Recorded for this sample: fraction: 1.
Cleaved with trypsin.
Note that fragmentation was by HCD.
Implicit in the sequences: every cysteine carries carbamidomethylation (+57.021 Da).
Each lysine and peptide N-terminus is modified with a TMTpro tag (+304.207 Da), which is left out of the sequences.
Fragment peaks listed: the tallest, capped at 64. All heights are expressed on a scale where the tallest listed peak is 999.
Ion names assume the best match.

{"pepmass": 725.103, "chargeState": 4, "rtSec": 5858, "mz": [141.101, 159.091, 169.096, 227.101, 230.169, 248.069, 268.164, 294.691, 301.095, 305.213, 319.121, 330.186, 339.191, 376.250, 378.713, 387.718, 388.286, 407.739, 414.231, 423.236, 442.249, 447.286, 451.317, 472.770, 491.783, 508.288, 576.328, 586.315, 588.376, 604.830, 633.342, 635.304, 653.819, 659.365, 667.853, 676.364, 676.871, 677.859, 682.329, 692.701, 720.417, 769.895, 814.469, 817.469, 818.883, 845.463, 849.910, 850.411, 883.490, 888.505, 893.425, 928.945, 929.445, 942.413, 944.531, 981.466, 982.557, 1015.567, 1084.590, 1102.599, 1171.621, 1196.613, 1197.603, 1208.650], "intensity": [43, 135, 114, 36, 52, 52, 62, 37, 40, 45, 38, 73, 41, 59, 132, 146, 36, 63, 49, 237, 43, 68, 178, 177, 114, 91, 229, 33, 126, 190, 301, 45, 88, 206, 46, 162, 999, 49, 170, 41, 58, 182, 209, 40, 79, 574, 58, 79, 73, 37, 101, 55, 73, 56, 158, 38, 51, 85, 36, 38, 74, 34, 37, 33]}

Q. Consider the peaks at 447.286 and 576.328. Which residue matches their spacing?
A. That is a gap of 129.042, so it matches glutamate (E) (residue mass 129.043).

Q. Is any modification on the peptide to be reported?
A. Yes, the peptide bears phosphorylation on S17.

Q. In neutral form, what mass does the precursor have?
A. Taking the proton mass 1.00728 off the m/z and then multiplying by 4 gives 2896.383 Da.

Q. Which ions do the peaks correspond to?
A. y1 = 451.32, y2 = 588.38, y2²⁺ = 294.69, y4 = 814.47, y4²⁺ = 407.74, y5 = 981.47, b1 = 376.25, b2 = 447.29, b3 = 576.33, b6 = 845.46, b7 = 944.53, b8 = 1015.57, b9 = 1102.60, y5-H3PO4 = 883.49, y5-H3PO4²⁺ = 442.25, y6-H3PO4 = 982.56, y6-H3PO4²⁺ = 491.78, y10-H3PO4²⁺ = 676.36, b4-H2O = 659.37, b9-H2O = 1084.59, a6 = 817.47, int(PAV) = 268.16, immonium W = 159.09, intact tag = 305.21

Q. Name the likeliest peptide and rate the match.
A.
  AAETPAVASCWSGPQVS(+79.97)PEHK - good

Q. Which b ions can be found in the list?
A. b1, b2, b3, b6, b7, b8 and b9.